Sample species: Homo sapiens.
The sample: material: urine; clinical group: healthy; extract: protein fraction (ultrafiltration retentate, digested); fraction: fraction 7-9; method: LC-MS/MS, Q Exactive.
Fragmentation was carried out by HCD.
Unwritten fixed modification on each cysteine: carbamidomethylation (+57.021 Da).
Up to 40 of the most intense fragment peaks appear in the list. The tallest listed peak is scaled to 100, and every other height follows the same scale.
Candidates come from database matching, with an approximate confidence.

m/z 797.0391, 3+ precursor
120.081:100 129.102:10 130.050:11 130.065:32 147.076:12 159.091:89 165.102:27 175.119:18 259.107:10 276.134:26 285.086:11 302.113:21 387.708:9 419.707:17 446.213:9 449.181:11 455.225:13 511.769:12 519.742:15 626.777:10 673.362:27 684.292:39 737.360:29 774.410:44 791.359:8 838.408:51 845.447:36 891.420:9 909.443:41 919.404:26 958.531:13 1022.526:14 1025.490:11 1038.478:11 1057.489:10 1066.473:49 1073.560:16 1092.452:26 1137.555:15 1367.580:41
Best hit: FQGDREWFWDLATGTM(+15.99)KER
Match confidence: 99%
Modifications: oxidation on M16
Share of listed intensity explained: 84%
Backbone bonds with an ion: 9 of 18
Protein: Hemopexin (HPX, P02790)
Organism: Homo sapiens
Measured neutral mass: 2388.095 Da
Marked peaks:
120.081 100 imm F
129.102 10 ?
130.050 11 ?
130.065 32 ?
147.076 12 ?
159.091 89 imm W
165.102 27 ?
175.119 18 y1
259.107 10 b2-NH3
276.134 26 b2
285.086 11 ?
302.113 21 internal-WD
387.708 9 y7-CH4SO^2
419.707 17 y7^2
446.213 9 ?
449.181 11 internal-FWD
455.225 13 y8^2
511.769 12 y9^2
519.742 15 ?
626.777 10 b9^2
673.362 27 y6-CH4SO
684.292 39 b10^2
737.360 29 y6
774.410 44 y7-CH4SO
791.359 8 prec-NH3^3
838.408 51 y7
845.447 36 y8-CH4SO
891.420 9 ?
909.443 41 y8
919.404 26 b7
958.531 13 y9-CH4SO
1022.526 14 y9
1025.490 11 y17-CH4SO^2
1038.478 11 a8
1057.489 10 y17^2
1066.473 49 b8
1073.560 16 y10-CH4SO
1092.452 26 ?
1137.555 15 y10
1367.580 41 b10